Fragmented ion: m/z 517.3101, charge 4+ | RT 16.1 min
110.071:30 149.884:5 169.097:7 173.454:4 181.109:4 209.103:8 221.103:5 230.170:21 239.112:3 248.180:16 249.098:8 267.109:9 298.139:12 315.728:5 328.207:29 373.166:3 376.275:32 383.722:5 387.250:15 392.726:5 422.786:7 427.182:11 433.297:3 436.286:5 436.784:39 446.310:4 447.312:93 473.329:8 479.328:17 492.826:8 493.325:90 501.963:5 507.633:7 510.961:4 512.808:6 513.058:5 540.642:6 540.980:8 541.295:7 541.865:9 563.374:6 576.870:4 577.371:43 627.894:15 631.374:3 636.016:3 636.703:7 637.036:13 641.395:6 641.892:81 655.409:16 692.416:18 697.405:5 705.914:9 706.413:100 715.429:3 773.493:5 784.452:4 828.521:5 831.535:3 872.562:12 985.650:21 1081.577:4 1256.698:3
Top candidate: (+229.16)-GK(+229.16)EVIPAEEHAAK(+229.16)
P(correct): 99%
Calculated mass: 2065.2140 Da; Precursor mass error: -1.3 ppm; Share of listed intensity explained: 78%; Bond coverage: 8 of 12; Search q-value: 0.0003
Fragment ions: immonium H at 110.071, int PA at 169.097, int HA-CO at 181.109, int HA at 209.103, intact tag at 230.170, int EH-CO at 239.112, int EH-H2O at 249.098, int EH at 267.109, int PAE at 298.139, y4²⁺ at 328.207, y1 at 376.275, y5-H2O²⁺ at 383.722, b3²⁺ at 387.250, y5²⁺ at 392.726, int PAEE at 427.182, b4²⁺ at 436.784, y2 at 447.312, b5²⁺ at 493.325, precursor-H2O⁴⁺ at 512.808, precursor-NH3⁴⁺ at 513.058, b11³⁺ at 540.642, b11³⁺ 13C at 540.980, y8²⁺ at 541.295, b7²⁺ at 577.371, b8²⁺ at 641.892, y4 at 655.409, b9-H2O²⁺ at 697.405, b9²⁺ at 706.413, b3 at 773.493, y5 at 784.452, b4 at 872.562, b5 at 985.650, y8 at 1081.577

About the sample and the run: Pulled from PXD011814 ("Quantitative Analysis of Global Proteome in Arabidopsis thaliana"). The origin of the sample is Arabidopsis thaliana. Sample conditions: material: seedling. Proteolytic enzyme: trypsin. Acquisition: HCD on Q Exactive.